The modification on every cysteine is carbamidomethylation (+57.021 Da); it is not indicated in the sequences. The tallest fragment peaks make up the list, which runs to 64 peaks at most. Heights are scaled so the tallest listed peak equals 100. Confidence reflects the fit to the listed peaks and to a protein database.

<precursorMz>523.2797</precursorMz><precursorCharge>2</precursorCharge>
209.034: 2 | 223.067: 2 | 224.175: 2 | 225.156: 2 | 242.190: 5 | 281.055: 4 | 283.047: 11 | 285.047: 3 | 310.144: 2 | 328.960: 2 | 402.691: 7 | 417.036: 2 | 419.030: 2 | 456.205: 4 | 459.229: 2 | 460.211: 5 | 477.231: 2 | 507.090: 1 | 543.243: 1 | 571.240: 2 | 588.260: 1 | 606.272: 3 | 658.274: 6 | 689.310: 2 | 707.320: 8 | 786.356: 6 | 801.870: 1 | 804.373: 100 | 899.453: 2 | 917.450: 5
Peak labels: y4 477.231 | y5 606.272 | y6 707.320 | y7 804.373 | y7++ 402.691 | y8 917.450 | y8++ 459.229 | b2 242.190 | b8 899.453 | y4-NH3 460.211 | y5-H2O 588.260 | y6-H2O 689.310 | y7-H2O 786.356 | b2-H2O 224.175 | b2-NH3 225.156 | internal PTEQS 543.243
Proposed sequence: KIPTEQSDK
Match probability: 0.99
Modifications: none
Monoisotopic mass: 1044.5451 Da
Precursor mass error: -0.3 ppm
Bond coverage: 6 of 8
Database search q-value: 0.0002

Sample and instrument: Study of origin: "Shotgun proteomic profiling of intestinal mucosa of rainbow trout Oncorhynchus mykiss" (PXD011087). The sample was prepared from Oncorhynchus mykiss. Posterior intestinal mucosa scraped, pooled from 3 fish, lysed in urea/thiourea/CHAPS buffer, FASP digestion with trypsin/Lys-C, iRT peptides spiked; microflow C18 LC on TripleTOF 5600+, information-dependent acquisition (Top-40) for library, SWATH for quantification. Recorded for this sample: material: posterior intestinal mucosa; treatment: Yersinia ruckeri biotype 1 (CSF007-82) bath exposure; time: 3 days post exposure; extract: FASP tryptic digest. Digestion was done with trypsin. These spectra were measured on TripleTOF 5600.